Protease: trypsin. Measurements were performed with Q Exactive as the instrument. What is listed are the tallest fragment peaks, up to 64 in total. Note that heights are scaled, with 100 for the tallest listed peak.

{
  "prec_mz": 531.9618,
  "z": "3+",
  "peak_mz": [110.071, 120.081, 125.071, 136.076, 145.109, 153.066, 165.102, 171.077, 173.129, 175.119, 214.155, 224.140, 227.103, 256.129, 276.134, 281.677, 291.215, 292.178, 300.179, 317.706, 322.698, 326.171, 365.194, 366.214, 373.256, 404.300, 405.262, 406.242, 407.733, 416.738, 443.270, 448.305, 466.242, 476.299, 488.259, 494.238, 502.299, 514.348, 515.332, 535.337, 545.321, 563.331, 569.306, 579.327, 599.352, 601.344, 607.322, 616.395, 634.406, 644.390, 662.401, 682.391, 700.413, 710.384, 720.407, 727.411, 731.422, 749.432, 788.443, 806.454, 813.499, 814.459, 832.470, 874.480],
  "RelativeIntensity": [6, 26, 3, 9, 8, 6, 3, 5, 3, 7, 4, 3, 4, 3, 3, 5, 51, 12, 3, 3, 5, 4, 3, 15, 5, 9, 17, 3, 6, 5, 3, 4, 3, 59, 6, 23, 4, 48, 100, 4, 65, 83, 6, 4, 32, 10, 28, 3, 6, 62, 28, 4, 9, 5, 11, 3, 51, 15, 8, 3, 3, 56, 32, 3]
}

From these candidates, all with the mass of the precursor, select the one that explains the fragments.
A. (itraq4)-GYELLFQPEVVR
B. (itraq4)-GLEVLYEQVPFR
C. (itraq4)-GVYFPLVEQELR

Selected: A, (itraq4)-GYELLFQPEVVR. The number of matched b and y ions is 11 for A, 1 for B and 1 for C.

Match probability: 0.99
Fragment ions: 175.12 y1 | 373.26 y3 | 502.30 y4 | 599.35 y5 | 300.18 y5 2+ | 727.41 y6 | 874.48 y7 | 365.19 b2 | 494.24 b3 | 607.32 b4 | 720.41 b5 | 710.38 y6-NH3 | 466.24 a3 | 579.33 a4 | 120.08 imm(F) | 136.08 imm(Y) | 145.11 tag ion